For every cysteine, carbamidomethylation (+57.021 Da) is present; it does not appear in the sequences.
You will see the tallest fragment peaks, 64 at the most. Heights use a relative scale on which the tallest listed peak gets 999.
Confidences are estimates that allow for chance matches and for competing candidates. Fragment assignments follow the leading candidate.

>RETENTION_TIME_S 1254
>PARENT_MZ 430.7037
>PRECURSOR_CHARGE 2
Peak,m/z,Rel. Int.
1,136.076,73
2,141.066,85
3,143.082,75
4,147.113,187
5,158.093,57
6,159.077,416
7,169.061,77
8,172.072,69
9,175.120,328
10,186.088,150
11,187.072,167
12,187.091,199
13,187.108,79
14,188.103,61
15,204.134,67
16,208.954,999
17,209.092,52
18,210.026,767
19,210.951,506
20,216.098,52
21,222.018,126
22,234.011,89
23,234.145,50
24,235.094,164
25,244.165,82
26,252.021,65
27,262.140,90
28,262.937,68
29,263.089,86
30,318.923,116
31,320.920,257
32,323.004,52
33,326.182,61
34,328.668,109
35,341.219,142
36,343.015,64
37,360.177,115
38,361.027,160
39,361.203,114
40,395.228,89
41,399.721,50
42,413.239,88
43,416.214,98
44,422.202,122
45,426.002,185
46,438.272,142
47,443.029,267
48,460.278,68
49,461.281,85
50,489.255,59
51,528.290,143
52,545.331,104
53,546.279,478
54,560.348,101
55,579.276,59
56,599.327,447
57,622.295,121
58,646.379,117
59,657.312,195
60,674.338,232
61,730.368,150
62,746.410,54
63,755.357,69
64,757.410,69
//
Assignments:
175.120  y1+
361.203  y2+
489.255  y3+
546.279  y4+
674.338  y5+
187.072  b2+
158.093  y1-NH3+
657.312  y5-NH3+
169.061  b2-H2O+
159.077  a2+
Putative peptide: DAQGQWR
Conf.: confident, 99%
Molecular formula: C36H53N13O12; Explained intensity: 21%; Bond coverage: 5 of 6; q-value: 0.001; Residues the ladder does not order: D1-A2

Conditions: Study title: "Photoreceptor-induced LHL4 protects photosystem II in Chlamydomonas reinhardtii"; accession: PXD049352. The sample is from Chlamydomonas reinhardtii. The digestion used trypsin. Spectra from Orbitrap Exploris 480.